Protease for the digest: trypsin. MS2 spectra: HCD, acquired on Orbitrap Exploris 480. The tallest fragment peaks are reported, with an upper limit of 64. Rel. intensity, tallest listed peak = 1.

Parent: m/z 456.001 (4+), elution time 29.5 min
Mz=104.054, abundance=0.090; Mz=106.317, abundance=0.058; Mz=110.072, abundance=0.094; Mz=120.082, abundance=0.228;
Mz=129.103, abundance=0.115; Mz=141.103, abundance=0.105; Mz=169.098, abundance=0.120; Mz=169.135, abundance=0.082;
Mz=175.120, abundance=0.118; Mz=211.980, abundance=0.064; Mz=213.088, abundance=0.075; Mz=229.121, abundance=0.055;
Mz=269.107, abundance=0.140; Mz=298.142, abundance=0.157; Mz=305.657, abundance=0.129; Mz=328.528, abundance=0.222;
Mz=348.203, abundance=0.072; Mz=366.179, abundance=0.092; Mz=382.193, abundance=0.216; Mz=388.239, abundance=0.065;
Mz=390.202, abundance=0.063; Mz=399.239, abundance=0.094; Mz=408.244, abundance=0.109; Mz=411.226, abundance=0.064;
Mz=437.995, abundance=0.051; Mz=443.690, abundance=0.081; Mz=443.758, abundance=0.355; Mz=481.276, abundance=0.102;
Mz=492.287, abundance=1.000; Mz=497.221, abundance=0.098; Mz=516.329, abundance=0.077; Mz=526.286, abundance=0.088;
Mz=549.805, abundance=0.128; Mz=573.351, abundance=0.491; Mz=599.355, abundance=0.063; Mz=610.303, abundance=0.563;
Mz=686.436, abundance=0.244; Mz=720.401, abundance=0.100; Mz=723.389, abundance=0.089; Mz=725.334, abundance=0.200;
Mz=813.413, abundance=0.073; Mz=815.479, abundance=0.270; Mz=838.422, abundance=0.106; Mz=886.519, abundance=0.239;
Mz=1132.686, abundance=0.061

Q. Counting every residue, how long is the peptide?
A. Residue count: 16.

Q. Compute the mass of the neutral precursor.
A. That works out to 1819.975 Da: (m/z − 1.00728) × 4.

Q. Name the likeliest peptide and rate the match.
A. IMHIDIDPAEIGKNVR
Confidence: high
Could also be: -

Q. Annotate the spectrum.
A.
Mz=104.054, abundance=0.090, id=immonium M; Mz=106.317, abundance=0.058, id=?; Mz=110.072, abundance=0.094, id=immonium H; Mz=120.082, abundance=0.228, id=?;
Mz=129.103, abundance=0.115, id=?; Mz=141.103, abundance=0.105, id=PA-CO internal; Mz=169.098, abundance=0.120, id=PA internal; Mz=169.135, abundance=0.082, id=?;
Mz=175.120, abundance=0.118, id=y1; Mz=211.980, abundance=0.064, id=?; Mz=213.088, abundance=0.075, id=DP internal; Mz=229.121, abundance=0.055, id=ID internal;
Mz=269.107, abundance=0.140, id=MH internal; Mz=298.142, abundance=0.157, id=PAE internal; Mz=305.657, abundance=0.129, id=b5++; Mz=328.528, abundance=0.222, id=y9+++;
Mz=348.203, abundance=0.072, id=?; Mz=366.179, abundance=0.092, id=HID internal; Mz=382.193, abundance=0.216, id=b3; Mz=388.239, abundance=0.065, id=?;
Mz=390.202, abundance=0.063, id=?; Mz=399.239, abundance=0.094, id=y7-H2O++; Mz=408.244, abundance=0.109, id=y7++; Mz=411.226, abundance=0.064, id=PAEI internal;
Mz=437.995, abundance=0.051, id=?; Mz=443.690, abundance=0.081, id=?; Mz=443.758, abundance=0.355, id=y8++; Mz=481.276, abundance=0.102, id=?;
Mz=492.287, abundance=1.000, id=y9++; Mz=497.221, abundance=0.098, id=MHID internal; Mz=516.329, abundance=0.077, id=y4; Mz=526.286, abundance=0.088, id=y14+++;
Mz=549.805, abundance=0.128, id=y10++; Mz=573.351, abundance=0.491, id=y5; Mz=599.355, abundance=0.063, id=?; Mz=610.303, abundance=0.563, id=b5;
Mz=686.436, abundance=0.244, id=y6; Mz=720.401, abundance=0.100, id=y13++; Mz=723.389, abundance=0.089, id=b6; Mz=725.334, abundance=0.200, id=?;
Mz=813.413, abundance=0.073, id=?; Mz=815.479, abundance=0.270, id=y7; Mz=838.422, abundance=0.106, id=b7; Mz=886.519, abundance=0.239, id=y8;
Mz=1132.686, abundance=0.061, id=?

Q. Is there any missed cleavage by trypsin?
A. Total missed: 1 (after K13).

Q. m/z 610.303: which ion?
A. That peak, m/z 610.303, is b5: the first 5 residues (IMHID), charge 1+.

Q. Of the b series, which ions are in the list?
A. b3, b5, b6 and b7.

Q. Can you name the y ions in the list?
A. y1, y4, y5, y6, y7, y8, y9, y10, y13 and y14.